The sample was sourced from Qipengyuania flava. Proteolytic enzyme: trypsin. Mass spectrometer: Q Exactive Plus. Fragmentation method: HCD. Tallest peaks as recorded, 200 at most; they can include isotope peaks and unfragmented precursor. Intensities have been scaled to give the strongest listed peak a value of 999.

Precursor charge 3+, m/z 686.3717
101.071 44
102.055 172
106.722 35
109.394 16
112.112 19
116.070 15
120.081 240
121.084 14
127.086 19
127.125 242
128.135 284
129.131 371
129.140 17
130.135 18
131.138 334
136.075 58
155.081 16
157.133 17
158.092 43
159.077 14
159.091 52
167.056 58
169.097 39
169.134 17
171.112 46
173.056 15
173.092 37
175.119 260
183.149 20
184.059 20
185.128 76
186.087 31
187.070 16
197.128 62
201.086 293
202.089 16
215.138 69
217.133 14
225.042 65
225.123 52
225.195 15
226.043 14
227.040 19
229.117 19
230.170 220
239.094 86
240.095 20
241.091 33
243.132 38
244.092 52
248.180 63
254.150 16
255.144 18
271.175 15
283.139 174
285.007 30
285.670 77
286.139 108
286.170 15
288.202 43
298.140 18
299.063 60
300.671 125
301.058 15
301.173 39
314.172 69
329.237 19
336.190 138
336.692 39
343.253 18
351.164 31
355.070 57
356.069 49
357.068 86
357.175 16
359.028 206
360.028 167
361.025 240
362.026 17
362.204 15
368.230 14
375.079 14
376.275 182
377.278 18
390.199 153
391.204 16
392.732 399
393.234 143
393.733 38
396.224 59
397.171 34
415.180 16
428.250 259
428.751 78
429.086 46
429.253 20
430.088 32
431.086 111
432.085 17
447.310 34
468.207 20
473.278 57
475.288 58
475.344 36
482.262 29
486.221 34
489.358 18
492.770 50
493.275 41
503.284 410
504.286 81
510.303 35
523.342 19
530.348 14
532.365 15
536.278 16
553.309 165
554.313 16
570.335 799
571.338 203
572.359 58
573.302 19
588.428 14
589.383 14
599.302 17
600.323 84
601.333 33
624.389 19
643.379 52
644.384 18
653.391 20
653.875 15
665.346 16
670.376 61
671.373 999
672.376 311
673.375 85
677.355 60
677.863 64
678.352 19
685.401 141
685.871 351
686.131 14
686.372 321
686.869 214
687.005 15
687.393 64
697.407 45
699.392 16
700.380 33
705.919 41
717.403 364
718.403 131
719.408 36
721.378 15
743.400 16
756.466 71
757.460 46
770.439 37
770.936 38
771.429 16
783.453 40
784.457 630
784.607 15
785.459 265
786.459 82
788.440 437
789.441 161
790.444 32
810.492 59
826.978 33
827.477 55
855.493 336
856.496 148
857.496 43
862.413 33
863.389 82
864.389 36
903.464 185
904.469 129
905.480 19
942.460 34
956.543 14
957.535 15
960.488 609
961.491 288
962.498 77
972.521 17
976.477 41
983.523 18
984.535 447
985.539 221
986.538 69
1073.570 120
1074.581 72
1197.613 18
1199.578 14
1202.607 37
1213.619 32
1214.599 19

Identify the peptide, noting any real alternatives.
(tmt)-C(cam)LPALAELGDAFPGQLR
Conf.: almost certain, 99%

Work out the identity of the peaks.
b4 671.373 | y5 570.335 | b5 784.457 | y9 960.488 | b7 984.535 | y7 788.440 | b2 503.284 | reporter ion 129.131 | y6 717.403 | b6 855.493 | reporter ion 131.138 | precursor+++ 686.372 | b4 M+1 672.376 | int AE 201.086 | y9 M+1 961.491 | reporter ion 128.135 | b5 M+1 785.459 | y1 175.119 | reporter ion 127.125 | imm F 120.081 | b7 M+1 985.539 | cleaved tag 230.170 | y5 M+1 571.338 | y8 903.464 | int PGQ 283.139 | imm E 102.055 | y5-NH3 553.309 | y7 M+1 789.441 | b1 390.199 | b6 M+1 856.496 | y6 M+1 718.403 | y8 M+1 904.469 | y10 1073.570 | int LGD 286.139 | b4 M+2 673.375 | b5 M+2 786.459 | b2 M+1 504.286 | y9 M+2 962.498 | y5++ 285.670 | int AL 185.128 | y10 M+1 1074.581 | a5 756.466 | int EL-CO 215.138 | b7 M+2 986.538 | int LAE 314.172 | int PGQL 396.224 | a2 475.288 | y4 473.278 | int EL-H2O 225.123 | int GDA 244.092 | a4 643.379 | int LG 171.112 | imm Q 101.071 | b6 M+2 857.496 | y1-NH3 158.092 | y2 288.202 | int PA 169.097 | int EL 243.132 | int AE-CO 173.092 | y11 1202.607 | y6 M+2 719.408 | y6-NH3 700.380 | y7 M+2 790.444 | int GQ 186.087 | int PALAE 482.262 | y8 M+2 905.480 | int PG-CO 127.086 | reporter ion 130.135 | a4 M+1 644.384 | reporter ion 129.140 | int AL-CO 157.133 | int ELGD 415.180 | int AE M+1 202.089 | y5-NH3 M+1 554.313 | int DA 187.070 | b1 M+1 391.204 | int LGDA 357.175 | int PG 155.081 | y2-NH3 271.175 | int GD 173.056 | a1 362.204 | y5++ M+1 286.170 | a7 956.543 | int DA-CO 159.077 | imm F M+1 121.084